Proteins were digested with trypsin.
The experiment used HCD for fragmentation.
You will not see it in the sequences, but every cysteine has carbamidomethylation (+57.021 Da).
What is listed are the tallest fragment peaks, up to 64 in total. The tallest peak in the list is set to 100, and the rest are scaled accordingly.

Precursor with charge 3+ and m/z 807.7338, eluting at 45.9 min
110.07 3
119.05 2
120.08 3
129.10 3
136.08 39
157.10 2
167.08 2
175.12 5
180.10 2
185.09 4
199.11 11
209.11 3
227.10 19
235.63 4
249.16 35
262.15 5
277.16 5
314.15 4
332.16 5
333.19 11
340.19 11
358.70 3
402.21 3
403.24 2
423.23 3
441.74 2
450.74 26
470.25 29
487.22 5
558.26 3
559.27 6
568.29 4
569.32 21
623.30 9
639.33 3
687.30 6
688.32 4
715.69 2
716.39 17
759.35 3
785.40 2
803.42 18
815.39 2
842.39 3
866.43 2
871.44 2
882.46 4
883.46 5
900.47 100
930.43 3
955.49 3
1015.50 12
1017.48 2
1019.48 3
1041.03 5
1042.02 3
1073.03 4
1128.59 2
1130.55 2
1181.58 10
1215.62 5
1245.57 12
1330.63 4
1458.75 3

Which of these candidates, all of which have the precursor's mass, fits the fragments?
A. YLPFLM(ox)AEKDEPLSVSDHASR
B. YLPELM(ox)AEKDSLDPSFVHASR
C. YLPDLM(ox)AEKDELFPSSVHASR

Result: B, YLPELM(ox)AEKDSLDPSFVHASR. Ion matches (b and y): 7 for A, 19 for B and 8 for C.

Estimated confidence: firm
Peaks accounted for: 900.47 [y8]; 136.08 [immonium Y]; 249.16 [a2]; 470.25 [y4]; 450.74 [y8^2]; 569.32 [y5]; 227.10 [PE internal]; 803.42 [y7]; 716.39 [y6]; 1015.50 [y9]; 333.19 [y3]; 199.11 [PE-CO internal]; 340.19 [LPE internal]; 687.30 [PELM(ox)AE internal]; 1215.62 [y11]; 1041.03 [y19-CH4SO^2]; 487.22 [PELM(ox) internal]; 175.12 [y1]; 277.16 [b2]; 332.16 [PSF internal]; 262.15 [y2]; 185.09 [PS internal]; 882.46 [y8-H2O]; 314.15 [PSF-H2O internal]; 1073.03 [y19^2]; 1330.63 [y12]; 235.63 [y4^2]; 568.29 [PSFVH internal]; 120.08 [immonium F]; 402.21 [y7^2]; 558.26 [PELM(ox)A internal]; 358.70 [y6^2]; 209.11 [HA internal]; 1458.75 [y13]; 110.07 [immonium H]; 639.33 [PSFVHA internal]; 441.74 [y8-H2O^2]; 785.40 [y7-H2O]; 1128.59 [y10]; 715.69 [y19^3]; 167.08 [PS-H2O internal]; 157.10 [PS-CO internal]